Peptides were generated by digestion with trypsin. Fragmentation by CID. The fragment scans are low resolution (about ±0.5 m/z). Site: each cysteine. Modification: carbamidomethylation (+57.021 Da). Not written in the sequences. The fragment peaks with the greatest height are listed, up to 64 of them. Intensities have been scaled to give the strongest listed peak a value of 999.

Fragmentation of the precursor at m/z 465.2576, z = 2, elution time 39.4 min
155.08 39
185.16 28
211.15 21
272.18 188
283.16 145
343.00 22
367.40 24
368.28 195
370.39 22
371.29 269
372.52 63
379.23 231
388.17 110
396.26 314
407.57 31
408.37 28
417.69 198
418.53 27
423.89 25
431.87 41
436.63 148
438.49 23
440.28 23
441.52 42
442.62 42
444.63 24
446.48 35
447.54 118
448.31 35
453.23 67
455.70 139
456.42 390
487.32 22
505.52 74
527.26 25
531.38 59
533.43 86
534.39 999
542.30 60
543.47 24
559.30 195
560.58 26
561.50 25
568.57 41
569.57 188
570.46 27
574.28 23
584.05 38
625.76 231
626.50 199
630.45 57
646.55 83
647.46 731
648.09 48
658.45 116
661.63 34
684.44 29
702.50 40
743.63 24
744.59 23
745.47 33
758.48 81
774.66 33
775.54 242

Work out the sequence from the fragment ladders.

The precursor at m/z 465.2576 with charge 2+ has a neutral mass of 928.501 Da.

y ladder as read from the C-terminus, with water plus a proton (19.018) as the base:
y(n) 185.16: +166.14 = a gap that this step does not resolve
y(n) 272.18: +87.02 = S
y(n) 371.29: +99.11 = V
y(n) 534.39: +163.10 = Y
y(n) 647.46: +113.07 = L/I
y(n) 775.54: +128.08 = K/Q
What is left from the last y ion to MH+: 153.97 = a gap (could be G + P, in either order)

Beginning at a proton (1.007), read the b ions from the N-terminus:
b2 155.08: +154.07 = a gap (could be G + P, in either order)
b3 283.16: +128.08 = K/Q
b4 396.26: +113.10 = L/I
b5 559.30: +163.04 = Y
b6 658.45: +99.15 = V
b7 745.47: +87.02 = S
(MH+ - H2O) less the final b ion: 166.03 = a gap that this step does not resolve

From these steps alone: (154.07 Da)(K/Q)LYVS(166.14 Da). L = Leu or Ile.

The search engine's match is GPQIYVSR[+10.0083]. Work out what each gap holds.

- GP: calculated 154.074, observed 154.07
- R[+10.0083]: calculated 166.109, observed 166.14
Calculated mass 928.501 Da; observed 928.501 Da.

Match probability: 0.99
Assignments: [(534.39, "y4"), (647.46, "y5"), (456.42, "prec-H2O++"), (396.26, "b4"), (371.29, "y3"), (775.54, "y6"), (379.23, "b4-NH3"), (559.30, "b5"), (368.28, "a4"), (272.18, "y2"), (283.16, "b3"), (658.45, "b6"), (758.48, "y6-NH3"), (542.30, "b5-NH3"), (531.38, "a5"), (155.08, "b2"), (745.47, "b7"), (185.16, "y1"), (543.47, "b5-NH3 isotope")]